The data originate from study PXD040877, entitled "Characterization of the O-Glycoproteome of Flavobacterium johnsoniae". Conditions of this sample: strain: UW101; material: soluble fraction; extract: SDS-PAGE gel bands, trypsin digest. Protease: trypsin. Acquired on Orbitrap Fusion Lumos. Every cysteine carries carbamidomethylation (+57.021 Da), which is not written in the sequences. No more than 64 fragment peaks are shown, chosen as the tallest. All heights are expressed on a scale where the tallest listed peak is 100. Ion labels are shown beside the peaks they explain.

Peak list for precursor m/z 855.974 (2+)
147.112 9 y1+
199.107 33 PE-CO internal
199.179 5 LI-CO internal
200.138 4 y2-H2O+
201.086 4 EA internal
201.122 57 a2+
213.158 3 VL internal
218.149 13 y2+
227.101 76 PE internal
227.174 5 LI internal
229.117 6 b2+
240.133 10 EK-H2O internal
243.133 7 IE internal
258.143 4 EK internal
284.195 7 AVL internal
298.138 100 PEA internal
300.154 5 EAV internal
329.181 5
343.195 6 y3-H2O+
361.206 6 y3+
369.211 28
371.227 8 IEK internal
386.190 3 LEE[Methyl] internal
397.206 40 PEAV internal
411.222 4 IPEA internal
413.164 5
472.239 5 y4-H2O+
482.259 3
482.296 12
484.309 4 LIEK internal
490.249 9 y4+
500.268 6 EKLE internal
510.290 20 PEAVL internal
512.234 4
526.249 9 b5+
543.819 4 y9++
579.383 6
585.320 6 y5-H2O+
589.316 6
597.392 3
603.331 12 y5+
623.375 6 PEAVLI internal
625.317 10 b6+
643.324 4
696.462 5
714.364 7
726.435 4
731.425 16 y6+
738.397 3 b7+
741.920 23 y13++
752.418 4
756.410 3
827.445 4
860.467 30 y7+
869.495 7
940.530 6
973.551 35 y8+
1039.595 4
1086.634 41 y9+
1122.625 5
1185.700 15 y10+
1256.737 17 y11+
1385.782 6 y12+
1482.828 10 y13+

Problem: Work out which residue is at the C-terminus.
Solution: Lysine, written K.

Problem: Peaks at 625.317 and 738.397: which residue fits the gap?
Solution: The peaks are 113.080 apart, matching leucine or isoleucine (L/I) with residue mass 113.084.

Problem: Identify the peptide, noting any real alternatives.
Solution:
1. DIPEAVLIEKLEE[Methyl]AK, probability 85%